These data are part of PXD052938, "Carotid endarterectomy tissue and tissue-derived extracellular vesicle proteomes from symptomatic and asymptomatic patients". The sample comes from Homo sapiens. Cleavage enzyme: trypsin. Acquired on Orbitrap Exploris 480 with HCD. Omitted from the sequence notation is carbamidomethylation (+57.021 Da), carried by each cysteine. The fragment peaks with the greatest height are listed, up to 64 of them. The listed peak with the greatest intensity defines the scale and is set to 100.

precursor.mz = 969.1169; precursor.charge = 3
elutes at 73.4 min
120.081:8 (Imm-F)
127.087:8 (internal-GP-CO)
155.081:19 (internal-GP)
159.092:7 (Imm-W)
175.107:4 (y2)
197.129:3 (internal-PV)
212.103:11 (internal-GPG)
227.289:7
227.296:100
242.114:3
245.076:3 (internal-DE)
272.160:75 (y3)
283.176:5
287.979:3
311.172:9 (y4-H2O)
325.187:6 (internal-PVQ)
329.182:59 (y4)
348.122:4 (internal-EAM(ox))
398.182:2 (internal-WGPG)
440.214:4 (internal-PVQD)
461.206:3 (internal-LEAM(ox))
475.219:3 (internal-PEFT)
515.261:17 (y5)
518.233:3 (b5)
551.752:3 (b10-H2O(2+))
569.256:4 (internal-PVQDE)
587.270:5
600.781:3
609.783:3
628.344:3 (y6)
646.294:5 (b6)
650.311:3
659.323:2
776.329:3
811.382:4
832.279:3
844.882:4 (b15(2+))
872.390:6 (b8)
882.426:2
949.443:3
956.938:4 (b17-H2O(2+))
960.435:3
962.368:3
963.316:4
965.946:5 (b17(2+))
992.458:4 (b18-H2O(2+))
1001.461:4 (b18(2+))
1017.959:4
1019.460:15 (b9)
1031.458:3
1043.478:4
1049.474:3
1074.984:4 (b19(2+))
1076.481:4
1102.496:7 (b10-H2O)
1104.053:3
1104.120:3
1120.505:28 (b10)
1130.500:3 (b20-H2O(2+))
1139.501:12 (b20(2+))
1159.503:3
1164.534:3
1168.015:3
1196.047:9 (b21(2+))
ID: APHPDQPEFTPVQDELEAM(ox)ELWGPGV
Assignment confidence: 0.99
Could also be: nothing close
PTMs: oxidation on M19
Theoretical neutral mass: 2904.3276 Da
Precursor error: +0.4 ppm
Bonds covered: 14 of 25
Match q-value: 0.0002
Protein match: Collagen alpha-1(XIV) chain (COL14A1, Q05707)
Organism: Homo sapiens